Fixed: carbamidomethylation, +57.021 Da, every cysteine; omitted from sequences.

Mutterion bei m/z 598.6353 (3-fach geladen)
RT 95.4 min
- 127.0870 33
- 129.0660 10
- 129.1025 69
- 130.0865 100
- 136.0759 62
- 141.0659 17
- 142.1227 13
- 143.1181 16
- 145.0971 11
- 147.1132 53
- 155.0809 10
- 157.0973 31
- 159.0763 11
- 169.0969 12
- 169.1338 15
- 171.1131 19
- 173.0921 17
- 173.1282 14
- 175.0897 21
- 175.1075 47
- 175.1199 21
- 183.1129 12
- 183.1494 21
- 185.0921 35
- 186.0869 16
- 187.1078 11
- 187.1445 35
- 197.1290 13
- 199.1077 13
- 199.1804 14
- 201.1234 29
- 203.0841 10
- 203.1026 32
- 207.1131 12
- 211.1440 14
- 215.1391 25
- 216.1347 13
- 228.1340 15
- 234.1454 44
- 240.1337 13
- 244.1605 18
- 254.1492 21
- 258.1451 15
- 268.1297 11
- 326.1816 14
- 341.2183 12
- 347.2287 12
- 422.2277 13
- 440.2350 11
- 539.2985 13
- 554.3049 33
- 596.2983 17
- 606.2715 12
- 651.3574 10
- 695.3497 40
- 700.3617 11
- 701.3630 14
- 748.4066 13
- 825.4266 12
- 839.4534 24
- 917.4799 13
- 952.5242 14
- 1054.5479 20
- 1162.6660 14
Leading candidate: TTTTPTHHFEFFLSK, very strong, 99%
Modifications: none
Elemental formula: C84H120N20O24
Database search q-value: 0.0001
Measured neutral mass: 1792.884 Da
Stretches of unproven order: P5-T6, F9-F12
Marked peaks:
- 127.0870 33 <unassigned>
- 129.0660 10 <unassigned>
- 129.1025 69 <y(1)-H2O>
- 130.0865 100 <y(1)-NH3>
- 136.0759 62 <unassigned>
- 141.0659 17 <unassigned>
- 142.1227 13 <unassigned>
- 143.1181 16 <unassigned>
- 145.0971 11 <unassigned>
- 147.1132 53 <y(1)>
- 155.0809 10 <unassigned>
- 157.0973 31 <unassigned>
- 159.0763 11 <unassigned>
- 169.0969 12 <unassigned>
- 169.1338 15 <unassigned>
- 171.1131 19 <unassigned>
- 173.0921 17 <unassigned>
- 173.1282 14 <unassigned>
- 175.0897 21 <unassigned>
- 175.1075 47 <a(2)>
- 175.1199 21 <unassigned>
- 183.1129 12 <unassigned>
- 183.1494 21 <unassigned>
- 185.0921 35 <b(2)-H2O>
- 186.0869 16 <unassigned>
- 187.1078 11 <unassigned>
- 187.1445 35 <unassigned>
- 197.1290 13 <unassigned>
- 199.1077 13 <unassigned>
- 199.1804 14 <unassigned>
- 201.1234 29 <unassigned>
- 203.0841 10 <unassigned>
- 203.1026 32 <b(2)>
- 207.1131 12 <unassigned>
- 211.1440 14 <unassigned>
- 215.1391 25 <unassigned>
- 216.1347 13 <y(2)-H2O>
- 228.1340 15 <unassigned>
- 234.1454 44 <y(2)>
- 240.1337 13 <unassigned>
- 244.1605 18 <unassigned>
- 254.1492 21 <unassigned>
- 258.1451 15 <unassigned>
- 268.1297 11 <unassigned>
- 326.1816 14 <unassigned>
- 341.2183 12 <unassigned>
- 347.2287 12 <y(3)>
- 422.2277 13 <unassigned>
- 440.2350 11 <unassigned>
- 539.2985 13 <unassigned>
- 554.3049 33 <unassigned>
- 596.2983 17 <y(9)^2>
- 606.2715 12 <unassigned>
- 651.3574 10 <unassigned>
- 695.3497 40 <y(11)^2>
- 700.3617 11 <unassigned>
- 701.3630 14 <unassigned>
- 748.4066 13 <unassigned>
- 825.4266 12 <unassigned>
- 839.4534 24 <unassigned>
- 917.4799 13 <y(7)>
- 952.5242 14 <unassigned>
- 1054.5479 20 <y(8)>
- 1162.6660 14 <unassigned>

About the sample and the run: The study's record names Caenorhabditis elegans and Homo sapiens. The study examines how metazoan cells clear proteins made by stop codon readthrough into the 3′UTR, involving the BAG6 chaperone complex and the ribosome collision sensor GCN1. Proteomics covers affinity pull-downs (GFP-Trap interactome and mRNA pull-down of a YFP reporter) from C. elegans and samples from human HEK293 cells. Digested with trypsin. Recorded with HCD fragmentation (instrument: Q Exactive HF).